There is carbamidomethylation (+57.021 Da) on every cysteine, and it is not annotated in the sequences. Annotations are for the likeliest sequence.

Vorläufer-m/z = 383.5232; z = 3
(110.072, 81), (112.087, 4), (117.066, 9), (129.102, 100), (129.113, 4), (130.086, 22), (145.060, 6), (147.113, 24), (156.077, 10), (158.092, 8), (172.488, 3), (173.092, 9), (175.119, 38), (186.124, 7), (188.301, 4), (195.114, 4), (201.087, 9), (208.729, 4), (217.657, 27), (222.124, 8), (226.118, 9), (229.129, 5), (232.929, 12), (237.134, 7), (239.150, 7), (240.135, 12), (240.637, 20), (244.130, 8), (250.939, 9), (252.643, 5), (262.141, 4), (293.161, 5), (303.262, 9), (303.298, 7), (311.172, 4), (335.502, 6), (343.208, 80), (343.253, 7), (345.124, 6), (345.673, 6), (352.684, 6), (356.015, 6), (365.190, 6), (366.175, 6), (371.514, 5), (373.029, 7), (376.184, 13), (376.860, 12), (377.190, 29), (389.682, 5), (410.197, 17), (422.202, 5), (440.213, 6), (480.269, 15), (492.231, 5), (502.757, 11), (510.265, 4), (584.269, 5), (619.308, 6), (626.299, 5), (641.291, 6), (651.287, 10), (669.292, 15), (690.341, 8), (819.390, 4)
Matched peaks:
y1	175.119
y3	343.208
y4	480.269
y4^2	240.637
y6^2	352.684
y7	819.390
y7^2	410.197
y9^2	502.757
b2	145.060
b7	669.292
y1-NH3	158.092
y2-NH3	229.129
b7-H2O	651.287
a2	117.066
immonium H	110.072
immonium R-NH3	112.087
immonium R	129.113
Proposed peptides: {"GSGKDSHHPAR": 0.99}
Modified residues: none; Monoisotopic mass: 1147.5483 Da; Error: -0.4 ppm; Bond coverage: 6 of 10; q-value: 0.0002; Protein match: Myelin basic protein (MBP, P02686); Location: 189-199; Neutral mass: 1147.548 Da; Residues the ladder does not order: G1-S2, G3-K4, S6-H7, P9-A10

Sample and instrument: The origin of the sample is Homo sapiens. Experimental condition: material: brain tissue; clinical group: idiopathic Parkinson's disease. Proteins were subjected to digestion with trypsin. These are HCD spectra acquired on Q Exactive HF.